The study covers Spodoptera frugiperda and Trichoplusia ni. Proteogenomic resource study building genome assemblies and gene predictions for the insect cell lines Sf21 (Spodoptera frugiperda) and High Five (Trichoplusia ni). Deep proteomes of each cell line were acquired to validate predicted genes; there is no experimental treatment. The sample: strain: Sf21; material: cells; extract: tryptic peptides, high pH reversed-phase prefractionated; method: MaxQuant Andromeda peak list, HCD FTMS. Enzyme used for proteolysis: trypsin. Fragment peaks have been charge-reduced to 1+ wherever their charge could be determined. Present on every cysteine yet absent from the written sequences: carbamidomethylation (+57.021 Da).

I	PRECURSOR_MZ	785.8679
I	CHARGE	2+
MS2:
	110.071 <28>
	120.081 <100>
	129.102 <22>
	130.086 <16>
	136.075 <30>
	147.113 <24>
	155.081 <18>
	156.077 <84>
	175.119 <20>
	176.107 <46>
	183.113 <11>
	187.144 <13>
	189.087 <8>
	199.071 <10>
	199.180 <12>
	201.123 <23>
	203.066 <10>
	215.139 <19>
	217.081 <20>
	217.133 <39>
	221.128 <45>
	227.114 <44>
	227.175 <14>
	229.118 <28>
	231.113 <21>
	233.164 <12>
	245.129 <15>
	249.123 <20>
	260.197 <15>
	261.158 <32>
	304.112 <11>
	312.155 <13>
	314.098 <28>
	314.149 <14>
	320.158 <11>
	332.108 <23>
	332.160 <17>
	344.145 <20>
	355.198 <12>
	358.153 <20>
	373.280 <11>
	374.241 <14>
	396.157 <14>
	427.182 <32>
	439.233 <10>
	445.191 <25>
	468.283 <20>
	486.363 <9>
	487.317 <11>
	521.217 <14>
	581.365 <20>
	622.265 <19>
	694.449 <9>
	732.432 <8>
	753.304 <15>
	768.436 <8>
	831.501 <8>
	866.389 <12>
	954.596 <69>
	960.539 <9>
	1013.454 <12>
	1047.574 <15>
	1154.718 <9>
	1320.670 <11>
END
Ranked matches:
* LDDTLFLMTYMAH (prob. 99%)
Modifications: none
Formula: C71H107N15O21S2
Theoretical neutral mass: 1569.7207 Da
Error: +0.3 ppm
Intensity explained: 43%
Termini: one end was not made by the enzyme
Peak assignments: immonium F (120.081), y1 (156.077), y2 (227.114), b4-H2O (427.182), immonium Y (136.075), immonium H (110.071), int DDT-H2O (314.098), b2 (229.118), b4 (445.191), int DDT (332.108), a2 (201.123), y3 (358.153), b3 (344.145), y5 (622.265), y6 (753.304), y4 (521.217), int LFL (374.241), int MTY (396.157), y8 (1013.454), y7 (866.389)